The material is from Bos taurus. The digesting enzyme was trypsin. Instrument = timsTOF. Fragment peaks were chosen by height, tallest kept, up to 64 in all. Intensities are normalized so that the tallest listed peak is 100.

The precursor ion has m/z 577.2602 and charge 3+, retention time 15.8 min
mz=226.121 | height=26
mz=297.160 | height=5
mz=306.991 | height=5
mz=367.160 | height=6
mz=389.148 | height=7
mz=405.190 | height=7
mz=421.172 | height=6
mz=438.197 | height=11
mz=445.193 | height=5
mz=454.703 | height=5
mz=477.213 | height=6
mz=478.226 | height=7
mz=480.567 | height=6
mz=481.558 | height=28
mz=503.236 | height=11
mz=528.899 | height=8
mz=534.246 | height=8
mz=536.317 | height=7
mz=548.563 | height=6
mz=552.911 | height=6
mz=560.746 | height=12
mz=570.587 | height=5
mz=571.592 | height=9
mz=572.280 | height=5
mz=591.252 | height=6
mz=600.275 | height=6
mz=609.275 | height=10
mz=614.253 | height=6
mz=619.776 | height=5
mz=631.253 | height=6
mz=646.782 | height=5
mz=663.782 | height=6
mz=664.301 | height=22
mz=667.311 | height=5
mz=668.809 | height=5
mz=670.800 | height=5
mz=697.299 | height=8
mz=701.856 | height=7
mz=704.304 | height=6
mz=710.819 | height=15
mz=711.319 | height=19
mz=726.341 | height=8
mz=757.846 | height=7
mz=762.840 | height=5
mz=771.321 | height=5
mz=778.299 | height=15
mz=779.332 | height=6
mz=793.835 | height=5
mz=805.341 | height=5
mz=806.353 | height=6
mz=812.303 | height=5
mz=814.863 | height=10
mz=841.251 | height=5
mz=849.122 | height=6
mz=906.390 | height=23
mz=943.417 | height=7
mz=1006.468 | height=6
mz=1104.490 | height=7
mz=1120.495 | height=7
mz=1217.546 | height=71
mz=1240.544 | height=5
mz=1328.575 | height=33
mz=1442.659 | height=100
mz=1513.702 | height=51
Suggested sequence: TDAPQPDVKEDEEEK (very strong, 99%)
Modifications: none
Calculated monoisotopic mass: 1728.7690 Da
Error: -5.9 ppm
Intensity explained: 61%
Backbone bonds with an ion: 10 of 14
Protein: Calnexin (CANX, A7Z066)
Organism: Bos taurus
Measured neutral mass: 1728.759 Da
Residues whose order the peaks leave open: P4-Q5, E10-D11, E13-K15
Labelled peaks:
mz=226.121 | height=26 | id=?
mz=297.160 | height=5 | id=?
mz=306.991 | height=5 | id=?
mz=367.160 | height=6 | id=b4-H2O
mz=389.148 | height=7 | id=?
mz=405.190 | height=7 | id=y3
mz=421.172 | height=6 | id=?
mz=438.197 | height=11 | id=int(PQPD)
mz=445.193 | height=5 | id=y7-NH3^2
mz=454.703 | height=5 | id=?
mz=477.213 | height=6 | id=?
mz=478.226 | height=7 | id=?
mz=480.567 | height=6 | id=?
mz=481.558 | height=28 | id=y12^3
mz=503.236 | height=11 | id=y8^2
mz=528.899 | height=8 | id=?
mz=534.246 | height=8 | id=y4
mz=536.317 | height=7 | id=?
mz=548.563 | height=6 | id=?
mz=552.911 | height=6 | id=?
mz=560.746 | height=12 | id=y9^2
mz=570.587 | height=5 | id=?
mz=571.592 | height=9 | id=p-NH3^3
mz=572.280 | height=5 | id=?
mz=591.252 | height=6 | id=?
mz=600.275 | height=6 | id=y10-H2O^2
mz=609.275 | height=10 | id=y10^2
mz=614.253 | height=6 | id=?
mz=619.776 | height=5 | id=?
mz=631.253 | height=6 | id=y5-H2O
mz=646.782 | height=5 | id=?
mz=663.782 | height=6 | id=?
mz=664.301 | height=22 | id=y11-H2O^2
mz=667.311 | height=5 | id=?
mz=668.809 | height=5 | id=?
mz=670.800 | height=5 | id=?
mz=697.299 | height=8 | id=?
mz=701.856 | height=7 | id=?
mz=704.304 | height=6 | id=?
mz=710.819 | height=15 | id=?
mz=711.319 | height=19 | id=?
mz=726.341 | height=8 | id=?
mz=757.846 | height=7 | id=?
mz=762.840 | height=5 | id=?
mz=771.321 | height=5 | id=?
mz=778.299 | height=15 | id=y6
mz=779.332 | height=6 | id=?
mz=793.835 | height=5 | id=?
mz=805.341 | height=5 | id=?
mz=806.353 | height=6 | id=b8-H2O
mz=812.303 | height=5 | id=?
mz=814.863 | height=10 | id=y14^2
mz=841.251 | height=5 | id=?
mz=849.122 | height=6 | id=?
mz=906.390 | height=23 | id=y7
mz=943.417 | height=7 | id=?
mz=1006.468 | height=6 | id=?
mz=1104.490 | height=7 | id=?
mz=1120.495 | height=7 | id=y9
mz=1217.546 | height=71 | id=y10
mz=1240.544 | height=5 | id=?
mz=1328.575 | height=33 | id=y11-NH3
mz=1442.659 | height=100 | id=y12
mz=1513.702 | height=51 | id=y13